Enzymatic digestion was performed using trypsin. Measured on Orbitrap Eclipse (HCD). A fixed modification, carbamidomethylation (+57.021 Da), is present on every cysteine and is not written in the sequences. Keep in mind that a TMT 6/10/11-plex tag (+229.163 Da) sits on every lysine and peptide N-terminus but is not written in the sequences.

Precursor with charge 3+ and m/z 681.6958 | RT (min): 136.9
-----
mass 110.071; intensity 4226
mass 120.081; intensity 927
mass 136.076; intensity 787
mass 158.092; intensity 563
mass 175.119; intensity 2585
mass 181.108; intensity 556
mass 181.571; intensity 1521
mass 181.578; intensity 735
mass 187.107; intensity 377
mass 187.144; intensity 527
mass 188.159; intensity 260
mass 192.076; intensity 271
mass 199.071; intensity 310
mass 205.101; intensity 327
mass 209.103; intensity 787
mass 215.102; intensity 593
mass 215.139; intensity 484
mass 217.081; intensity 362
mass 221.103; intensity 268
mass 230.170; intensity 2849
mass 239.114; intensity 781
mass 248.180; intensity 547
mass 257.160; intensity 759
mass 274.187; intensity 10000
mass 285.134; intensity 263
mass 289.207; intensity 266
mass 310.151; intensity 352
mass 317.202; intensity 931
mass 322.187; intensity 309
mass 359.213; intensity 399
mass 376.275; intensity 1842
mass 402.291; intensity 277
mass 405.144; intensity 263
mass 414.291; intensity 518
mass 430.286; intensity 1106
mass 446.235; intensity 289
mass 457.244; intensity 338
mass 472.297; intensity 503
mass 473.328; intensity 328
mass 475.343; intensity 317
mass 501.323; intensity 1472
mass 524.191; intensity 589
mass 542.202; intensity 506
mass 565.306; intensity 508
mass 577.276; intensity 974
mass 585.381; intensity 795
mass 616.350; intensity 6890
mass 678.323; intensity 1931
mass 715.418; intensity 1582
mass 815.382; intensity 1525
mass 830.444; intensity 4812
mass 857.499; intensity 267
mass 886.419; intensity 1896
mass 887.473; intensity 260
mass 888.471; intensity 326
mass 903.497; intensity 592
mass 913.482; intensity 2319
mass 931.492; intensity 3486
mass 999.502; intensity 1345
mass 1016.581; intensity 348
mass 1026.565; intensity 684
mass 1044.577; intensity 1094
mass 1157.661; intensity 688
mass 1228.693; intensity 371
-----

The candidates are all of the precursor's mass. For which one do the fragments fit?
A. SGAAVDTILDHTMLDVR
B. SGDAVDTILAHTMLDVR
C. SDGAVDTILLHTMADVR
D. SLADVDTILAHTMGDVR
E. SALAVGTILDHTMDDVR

D, peptide SLADVDTILAHTMGDVR. Matching the b and y ions to the spectrum gives 3 for A, 3 for B, 3 for C, 18 for D and 4 for E.

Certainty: almost certain, 99%
Labelled peaks:
110.071: imm. H
158.092: y1-NH3
175.119: y1
181.108: int AH-CO
187.107: int DV-CO
187.144: int TI-CO
199.071: int DT-H2O
209.103: int AH
215.102: int DV
215.139: int TI
217.081: int DT
221.103: int HT-H2O
230.170: cleaved tag
239.114: int HT
257.160: y2-NH3
274.187: y2
289.207: a1
310.151: int AHT
317.202: b1
322.187: int LAH
402.291: a2
405.144: int TMGD
430.286: b2
446.235: y4
473.328: a3
501.323: b3
577.276: y5
616.350: b4
678.323: y6
715.418: b5
815.382: y7
830.444: b6
886.419: y8
903.497: a7
913.482: b7-H2O
931.492: b7
999.502: y9
1016.581: a8
1026.565: b8-H2O
1044.577: b8
1157.661: b9
1228.693: b10